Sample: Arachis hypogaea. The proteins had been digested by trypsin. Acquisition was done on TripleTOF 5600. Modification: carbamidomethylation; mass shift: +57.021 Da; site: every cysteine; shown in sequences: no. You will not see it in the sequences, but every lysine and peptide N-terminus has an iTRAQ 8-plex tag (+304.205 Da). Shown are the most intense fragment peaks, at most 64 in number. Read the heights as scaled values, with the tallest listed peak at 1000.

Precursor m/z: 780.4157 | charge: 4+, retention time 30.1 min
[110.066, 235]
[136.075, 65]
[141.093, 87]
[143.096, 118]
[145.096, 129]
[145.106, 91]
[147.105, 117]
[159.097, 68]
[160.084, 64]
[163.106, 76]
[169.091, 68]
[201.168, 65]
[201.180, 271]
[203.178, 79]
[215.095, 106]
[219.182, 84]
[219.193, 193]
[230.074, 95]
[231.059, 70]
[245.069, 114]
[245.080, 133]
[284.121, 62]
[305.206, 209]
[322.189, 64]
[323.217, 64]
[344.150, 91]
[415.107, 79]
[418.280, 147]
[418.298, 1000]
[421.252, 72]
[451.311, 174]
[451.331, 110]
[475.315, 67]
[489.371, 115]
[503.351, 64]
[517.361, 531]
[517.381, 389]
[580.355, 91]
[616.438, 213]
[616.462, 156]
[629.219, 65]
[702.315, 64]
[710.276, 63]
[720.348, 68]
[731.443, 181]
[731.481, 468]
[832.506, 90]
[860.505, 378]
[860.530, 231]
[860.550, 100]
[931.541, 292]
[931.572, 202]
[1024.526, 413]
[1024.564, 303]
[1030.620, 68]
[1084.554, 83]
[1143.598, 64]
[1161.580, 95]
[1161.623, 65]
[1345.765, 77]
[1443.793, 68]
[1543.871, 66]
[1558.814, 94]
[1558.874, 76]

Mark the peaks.
451.311 y1+ +K | 580.355 y2+ +E | 1024.526 y6+ | 1161.580 y7+ +H | 1543.871 y11+ | 418.298 b1+ +L | 517.361 b2+ +V | 616.438 b3+ +V | 860.505 b5+ +DE | 931.541 b6+ +A | 1030.620 b7+ +V | 1143.598 y7-H2O+ | 489.371 a2+ | 832.506 a5+ | 322.189 int(ALH)

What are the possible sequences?
LVVDEAVNDDNSVVALHPDTMEK
Match probability: 99%

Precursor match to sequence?
The m/z calculates to 780.4101, so the error is +7.2 ppm.